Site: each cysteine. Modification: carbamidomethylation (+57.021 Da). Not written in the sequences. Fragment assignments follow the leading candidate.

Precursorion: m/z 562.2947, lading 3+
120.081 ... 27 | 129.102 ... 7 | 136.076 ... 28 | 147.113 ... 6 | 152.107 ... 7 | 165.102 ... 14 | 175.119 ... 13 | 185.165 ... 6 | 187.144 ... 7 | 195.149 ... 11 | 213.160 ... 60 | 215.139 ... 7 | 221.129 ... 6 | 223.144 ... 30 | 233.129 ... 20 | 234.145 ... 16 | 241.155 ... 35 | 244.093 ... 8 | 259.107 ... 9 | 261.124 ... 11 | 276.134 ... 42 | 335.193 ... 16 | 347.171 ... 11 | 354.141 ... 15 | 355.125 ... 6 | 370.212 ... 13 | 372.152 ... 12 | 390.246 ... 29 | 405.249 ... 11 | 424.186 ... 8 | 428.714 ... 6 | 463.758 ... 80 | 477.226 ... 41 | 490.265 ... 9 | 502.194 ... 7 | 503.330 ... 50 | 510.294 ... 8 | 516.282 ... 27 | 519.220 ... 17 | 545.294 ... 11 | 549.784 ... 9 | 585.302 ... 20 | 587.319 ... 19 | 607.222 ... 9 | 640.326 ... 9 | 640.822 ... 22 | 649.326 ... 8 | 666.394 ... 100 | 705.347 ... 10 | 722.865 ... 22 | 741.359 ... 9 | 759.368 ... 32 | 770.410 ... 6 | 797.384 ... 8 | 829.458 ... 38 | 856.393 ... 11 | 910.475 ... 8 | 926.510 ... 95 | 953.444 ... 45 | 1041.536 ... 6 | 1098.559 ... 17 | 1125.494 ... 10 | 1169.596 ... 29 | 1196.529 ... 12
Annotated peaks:
175.119 → y_1
390.246 → y_3
503.330 → y_4
666.394 → y_5
829.458 → y_6
926.510 → y_7
463.758 → y_7^2
1041.536 → y_8
1098.559 → y_9
549.784 → y_9^2
1169.596 → y_10
585.302 → y_10^2
649.326 → y_11^2
722.865 → y_12^2
241.155 → b_2
516.282 → b_4
587.319 → b_5
759.368 → b_7
640.326 → y_11-18^2
640.822 → y_11-17^2
223.144 → b_2-18
370.212 → b_3-18
741.359 → b_7-18
213.160 → a_2
233.129 → PY-28 internal
244.093 → AGD internal
261.124 → PY internal
276.134 → FQ internal
347.171 → FQA internal
372.152 → QAGD internal
424.186 → PYY internal
120.081 → imm. F
136.076 → imm. Y
Sequences that fit:
#1 (+26.02)-LTFQAGDPYYISKR - 85%
Modified residues: an acetaldehyde adduct on the N-terminus | Bonds covered: 11 of 13 | Source protein: DNA (cytosine-5)-methyltransferase 3A (DNMT3A, Q9Y6K1) | Location: 188-201 | Organism: Homo sapiens | Stretches of unproven order: L1-T2, S12-K13

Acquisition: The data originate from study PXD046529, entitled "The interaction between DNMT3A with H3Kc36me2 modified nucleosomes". The biological material was derived from Homo sapiens. Cross-linking mass spectrometry of recombinant DNMT3A1 (residues 1-427) bound to H3Kc36me2-modified nucleosomes, to map the interfaces between the methyltransferase and the nucleosome. All runs come from one cross-linked complex and are repeat injections or replicates, with no condition groups. Experimental condition: material: recombinant DNMT3A1 (1-427) in complex with H3Kc36me2 nucleosomes; treatment: EDC/sulfo-NHS cross-linking; extract: gel bands above DNMT3A1 1-427, tryptic digest. The protease used was trypsin. Analysis was carried out on Orbitrap Fusion Lumos.